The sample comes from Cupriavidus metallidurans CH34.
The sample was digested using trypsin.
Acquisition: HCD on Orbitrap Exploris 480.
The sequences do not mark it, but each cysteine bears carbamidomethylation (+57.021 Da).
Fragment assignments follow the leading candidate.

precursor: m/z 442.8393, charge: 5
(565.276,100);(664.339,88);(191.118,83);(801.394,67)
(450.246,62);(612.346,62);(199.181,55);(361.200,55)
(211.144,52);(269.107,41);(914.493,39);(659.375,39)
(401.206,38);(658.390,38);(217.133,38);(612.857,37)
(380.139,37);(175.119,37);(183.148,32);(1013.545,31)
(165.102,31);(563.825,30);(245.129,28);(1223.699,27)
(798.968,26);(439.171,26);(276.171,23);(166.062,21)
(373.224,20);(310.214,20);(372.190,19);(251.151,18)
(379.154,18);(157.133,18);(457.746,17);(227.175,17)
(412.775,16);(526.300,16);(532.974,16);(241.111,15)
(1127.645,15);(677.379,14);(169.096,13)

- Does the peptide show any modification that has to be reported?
  None to report.

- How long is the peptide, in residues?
  Length: 18 residues.

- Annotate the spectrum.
  175.119 → y1
450.246 → y3
565.276 → y4
664.339 → y5
801.394 → y6
401.206 → y6^2
914.493 → y7
457.746 → y7^2
1013.545 → y8
563.825 → y9^2
1223.699 → y10
612.346 → y10^2
191.118 → a2
183.148 → internal-PL-28
211.144 → internal-PL
217.133 → internal-PF-28
241.111 → internal-MH-28
245.129 → internal-PF
251.151 → internal-LH
269.107 → internal-MH
276.171 → internal-FK
310.214 → internal-PLV
373.224 → internal-PFK

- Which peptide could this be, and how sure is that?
  1) AFQMHPFKPLVLHVDFQR 99%